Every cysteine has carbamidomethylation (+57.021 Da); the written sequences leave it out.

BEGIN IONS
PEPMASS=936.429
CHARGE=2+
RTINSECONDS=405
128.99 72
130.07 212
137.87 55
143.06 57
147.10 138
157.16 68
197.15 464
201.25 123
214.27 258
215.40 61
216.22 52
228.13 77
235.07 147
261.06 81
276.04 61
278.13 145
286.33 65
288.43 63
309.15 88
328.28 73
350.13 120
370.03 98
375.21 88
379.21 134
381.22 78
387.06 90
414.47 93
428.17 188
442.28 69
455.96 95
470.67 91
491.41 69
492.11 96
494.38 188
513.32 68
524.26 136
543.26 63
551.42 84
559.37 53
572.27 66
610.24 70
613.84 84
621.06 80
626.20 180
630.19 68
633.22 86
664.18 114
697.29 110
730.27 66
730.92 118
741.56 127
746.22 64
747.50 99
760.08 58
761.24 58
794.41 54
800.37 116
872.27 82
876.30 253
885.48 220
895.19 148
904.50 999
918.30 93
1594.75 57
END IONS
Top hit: GRPMVISSGM[+15.9949]QSMDTMK
Match probability: 50%
Not ruled out: GRPMVISSGMQSM[+15.9949]DTMK 50%
Precursor neutral mass: 1870.843 Da
What each peak is under the best match:
197.15: b(2)-NH3
214.27: b(2)
885.48: b(9)
130.07: y(1)-NH3
494.38: y(4) or y(8)²⁺
278.13: y(2)
147.10: y(1)
524.26: b(5)-NH3
379.21: y(3)
741.56: b(7)
747.50: b(14)²⁺
261.06: y(2)-NH3
610.24: y(11)²⁺
442.28: b(4)
513.32: a(5)
1594.75: b(15)

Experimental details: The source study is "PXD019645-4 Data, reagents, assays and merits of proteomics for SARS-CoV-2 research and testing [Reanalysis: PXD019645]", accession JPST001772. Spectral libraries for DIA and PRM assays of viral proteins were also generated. Protease: trypsin. The measurements were made on Orbitrap Fusion Lumos. Expect fragment mass errors of up to 0.5 m/z.